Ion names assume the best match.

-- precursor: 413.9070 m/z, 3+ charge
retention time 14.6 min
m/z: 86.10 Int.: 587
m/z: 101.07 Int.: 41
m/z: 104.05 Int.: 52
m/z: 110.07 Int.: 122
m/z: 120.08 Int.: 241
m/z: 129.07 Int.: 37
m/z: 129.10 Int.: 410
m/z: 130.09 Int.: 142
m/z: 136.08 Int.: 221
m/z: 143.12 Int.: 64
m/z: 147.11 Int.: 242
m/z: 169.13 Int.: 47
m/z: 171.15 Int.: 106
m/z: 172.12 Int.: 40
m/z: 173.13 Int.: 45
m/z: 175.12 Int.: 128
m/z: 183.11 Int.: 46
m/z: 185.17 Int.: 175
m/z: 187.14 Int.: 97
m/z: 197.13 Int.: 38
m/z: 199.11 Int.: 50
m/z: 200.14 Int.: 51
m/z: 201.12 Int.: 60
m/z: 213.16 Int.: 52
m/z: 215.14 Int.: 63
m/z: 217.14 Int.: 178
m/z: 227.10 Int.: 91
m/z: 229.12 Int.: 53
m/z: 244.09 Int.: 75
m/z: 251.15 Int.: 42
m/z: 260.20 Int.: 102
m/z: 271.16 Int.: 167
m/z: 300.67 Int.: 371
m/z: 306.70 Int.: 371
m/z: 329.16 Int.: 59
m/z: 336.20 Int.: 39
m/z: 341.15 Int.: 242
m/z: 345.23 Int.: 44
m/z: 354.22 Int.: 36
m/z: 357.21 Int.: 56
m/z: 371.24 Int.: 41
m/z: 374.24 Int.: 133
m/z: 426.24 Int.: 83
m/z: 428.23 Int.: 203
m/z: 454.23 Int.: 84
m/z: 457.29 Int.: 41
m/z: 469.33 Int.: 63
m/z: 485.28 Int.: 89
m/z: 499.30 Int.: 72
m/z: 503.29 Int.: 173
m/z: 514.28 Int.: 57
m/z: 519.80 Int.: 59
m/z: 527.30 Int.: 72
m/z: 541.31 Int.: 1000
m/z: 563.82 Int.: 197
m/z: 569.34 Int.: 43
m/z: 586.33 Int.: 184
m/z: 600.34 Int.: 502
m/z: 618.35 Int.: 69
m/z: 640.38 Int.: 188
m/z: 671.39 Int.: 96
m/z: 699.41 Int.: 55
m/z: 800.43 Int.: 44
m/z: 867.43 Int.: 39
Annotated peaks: y1 +K (147.11), y2 +L (260.20), y3 +N (374.24), y4 +E (503.29), y5 +P (600.34), y5^2 (300.67), y9^2 (514.28), y10^2 +V (563.82), b2 +IV (213.16), b5 +RGD (541.31), b5^2 (271.16), b6 +V (640.38), y1-18 (129.10), y1-17 (130.09), y3-17 (357.21), y4-18 (485.28), a2 (185.17), int(VP-28) (169.13), int(VP) (197.13), int(PE-28) (199.11), int(PE) (227.10), int(EN) (244.09), int(RGD) (329.16), int(PEN) (341.15), int(VRGD) (428.23), int(PENL) (454.23), immonium L/I (86.10)
Likeliest peptide: IVRGDVPENLK (99%)
Mods: none | Backbone bonds with an ion: 8 of 10 | Stretches of unproven order: R3-D5

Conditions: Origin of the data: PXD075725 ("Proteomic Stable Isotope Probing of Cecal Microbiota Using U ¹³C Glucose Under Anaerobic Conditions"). Experimental condition: organism: mouse cecal microbiota; treatment: 100% U-13C glucose labelling; medium: deoxygenated M9 medium with 0.3 g/L sodium thioglycolate; setting: anaerobic incubation. Enzymatic digestion was performed using trypsin. Recorded with HCD fragmentation (instrument: Orbitrap Fusion Lumos).